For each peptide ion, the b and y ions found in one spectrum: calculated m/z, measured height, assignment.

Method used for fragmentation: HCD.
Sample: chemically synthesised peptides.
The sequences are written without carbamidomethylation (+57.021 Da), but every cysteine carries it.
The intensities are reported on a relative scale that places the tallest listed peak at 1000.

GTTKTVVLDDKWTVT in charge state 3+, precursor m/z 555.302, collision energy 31
120.0655 | 1000 y1
159.0764 | 56 b2
219.1339 | 69 y2
489.2667 | 67 b5
588.3351 | 259 b6
634.3559 | 40 y5
672.8615 | 54 b12++
687.4036 | 382 b7
723.3854 | 150 b13++
749.3828 | 59 y6
772.9196 | 61 b14++
800.4876 | 80 b8
864.4098 | 66 y7
915.5146 | 47 b9
1030.5415 | 47 b10

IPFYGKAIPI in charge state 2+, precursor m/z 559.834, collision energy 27
132.1019 | 4 y1
211.1441 | 113 b2
229.1547 | 1000 y2
342.2387 | 16 y3
358.2125 | 35 b3
389.2183 | 14 b7++
445.7604 | 10 b8++
454.7657 | 17 y8++
494.2867 | 50 b9++
503.2920 | 931 y9++
521.2758 | 20 b4
541.3708 | 4 y5
578.2973 | 7 b5
598.3923 | 74 y6
706.3923 | 28 b6
761.4556 | 142 y7
777.4294 | 433 b7
890.5134 | 392 b8
908.5240 | 139 y8
1005.5768 | 65 y9

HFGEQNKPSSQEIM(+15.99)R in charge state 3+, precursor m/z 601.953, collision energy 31
175.1190 | 184 y1
285.1346 | 652 b2
322.1544 | 34 y2
342.1561 | 75 b3
435.2384 | 86 y3
469.7276 | 104 b8++
471.1987 | 255 b4
482.2318 | 501 y8++
546.2793 | 142 y9++
564.2810 | 268 y4
599.2573 | 341 b5
603.3008 | 37 y10++
667.3301 | 26 y11++
685.3102 | 86 b12++
692.3396 | 68 y5
713.3002 | 372 b6
731.8514 | 29 y12++
741.8522 | 43 b13++
760.3621 | 514 y13++
779.3716 | 179 y6
833.8963 | 500 y14++
841.3951 | 262 b7
866.4036 | 203 y7
963.4564 | 1000 y8
1091.5514 | 36 y9

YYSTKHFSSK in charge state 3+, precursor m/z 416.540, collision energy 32
147.1128 | 689 y1
161.0921 | 179 y3++
234.1448 | 466 y2
303.1557 | 235 y5++
321.1768 | 431 y3
327.1339 | 103 b2
367.2032 | 211 y6++
417.7271 | 321 y7++
461.2431 | 1000 y8++
468.2453 | 623 y4
542.7747 | 545 y9++
605.3042 | 760 y5
733.3992 | 299 y6
834.4468 | 188 y7
921.4789 | 157 y8

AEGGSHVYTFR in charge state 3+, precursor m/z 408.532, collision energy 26
175.1190 | 56 y1
201.0870 | 132 b2
322.1874 | 20 y2
411.7165 | 125 y6++
423.2350 | 59 y3
455.2325 | 33 y7++
483.7432 | 61 y8++
512.2540 | 1000 y9++
576.7753 | 192 y10++
586.2984 | 200 y4
685.3668 | 190 y5
822.4257 | 26 y6

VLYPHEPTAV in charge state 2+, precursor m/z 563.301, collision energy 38
118.0863 | 676 y1
189.1234 | 421 y2
213.1598 | 1000 b2
290.1711 | 87 y3
376.2231 | 46 b3
387.2238 | 573 y4
516.2664 | 134 y5
610.3348 | 78 b5
653.3253 | 330 y6
739.3774 | 250 b6
750.3781 | 351 y7
836.4301 | 47 b7
913.4414 | 162 y8
937.4778 | 49 b8
1008.5149 | 41 b9
1026.5255 | 23 y9

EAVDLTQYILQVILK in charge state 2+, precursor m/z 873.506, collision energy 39
147.1128 | 372 y1
201.0870 | 1000 b2
260.1969 | 600 y2
373.2809 | 251 y3
415.1823 | 136 b4
472.3493 | 435 y4
600.4079 | 135 y5
629.3141 | 128 b6
713.4920 | 432 y6
826.5760 | 150 y7
989.6394 | 326 y8
1218.7456 | 125 y10

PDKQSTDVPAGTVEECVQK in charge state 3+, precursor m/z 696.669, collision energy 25
147.1128 | 151 y1
213.0870 | 23 b2
275.1714 | 38 y2
341.1819 | 50 b3
386.6772 | 116 b7++
436.2114 | 198 b8++
446.2157 | 54 y7++
469.2405 | 34 b4
484.7378 | 71 b9++
520.2563 | 126 b10++
534.2704 | 34 y4
548.7671 | 49 b11++
599.2910 | 113 b12++
609.2952 | 1000 y11++
648.8251 | 50 b13++
658.8294 | 55 y12++
663.3130 | 148 y5
772.3472 | 107 b7
792.3557 | 344 y6
871.4156 | 549 b8
891.4241 | 167 y7
992.4717 | 77 y8
1049.4932 | 216 y9
1120.5303 | 89 y10
1197.5746 | 42 b12
1217.5830 | 140 y11

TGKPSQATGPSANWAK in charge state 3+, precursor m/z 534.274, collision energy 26
147.1128 | 115 y1
159.0764 | 83 b2
218.1499 | 50 y2
287.1714 | 71 b3
300.1610 | 124 b6++
335.6796 | 159 b7++
386.2034 | 254 b8++
387.2007 | 1000 y7++
404.2292 | 43 y3
414.7141 | 210 b9++
415.7114 | 396 y8++
463.2405 | 27 b10++
466.2352 | 187 y9++
589.3093 | 175 y5
599.3148 | 200 b6
657.8255 | 72 y13++
670.3519 | 490 b7
676.3413 | 274 y6
721.8730 | 43 y14++
771.3995 | 194 b8
773.3940 | 819 y7
828.4210 | 247 b9
830.4155 | 650 y8
931.4632 | 145 y9
1002.5003 | 37 y10

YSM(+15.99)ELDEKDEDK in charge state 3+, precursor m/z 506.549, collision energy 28
147.1128 | 674 y1
251.1026 | 213 b2
262.1397 | 166 y2
317.6558 | 70 y5++
382.1771 | 328 y6++
391.1823 | 57 y3
496.2326 | 78 y8++
527.1806 | 58 b4
560.7538 | 80 y9++
628.7530 | 47 b10++
634.2715 | 833 y10++
677.7876 | 1000 y11++
755.2916 | 67 b6
763.3469 | 97 y6
878.3738 | 93 y7
991.4578 | 79 y8

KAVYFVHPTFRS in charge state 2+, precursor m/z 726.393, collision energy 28
200.1394 | 69 b2
262.1510 | 30 y2
299.2078 | 238 b3
372.6930 | 66 y6++
409.2194 | 29 y3
422.2272 | 21 y7++
462.2711 | 216 b4
495.7614 | 78 y8++
510.2671 | 74 y4
577.2931 | 223 y9++
607.3198 | 1000 y5
609.3395 | 199 b5
626.8273 | 368 y10++
662.3458 | 232 y11++
673.8720 | 87 b11++
708.4079 | 283 b6
744.3787 | 956 y6
843.4471 | 501 y7
845.4669 | 349 b7
990.5156 | 582 y8
1153.5789 | 479 y9
1252.6473 | 150 y10
1323.6844 | 110 y11

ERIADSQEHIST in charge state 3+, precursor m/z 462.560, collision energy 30
120.0655 | 604 y1
200.1212 | 9 b3++
207.0975 | 182 y2
235.6397 | 15 b4++
286.1510 | 188 b2
293.1532 | 19 b5++
336.6692 | 43 b6++
357.6745 | 8 y6++
399.2350 | 204 b3
400.6985 | 14 b7++
401.1905 | 15 y7++
457.2405 | 106 y4
470.2722 | 268 b4
533.7493 | 776 b9++
585.2991 | 1000 b5
586.2831 | 390 y5
590.2913 | 121 b10++
633.8073 | 222 b11++
672.3311 | 201 b6
714.3417 | 47 y6
800.3897 | 103 b7
801.3737 | 70 y7
916.4007 | 16 y8
929.4323 | 341 b8
1066.4912 | 61 b9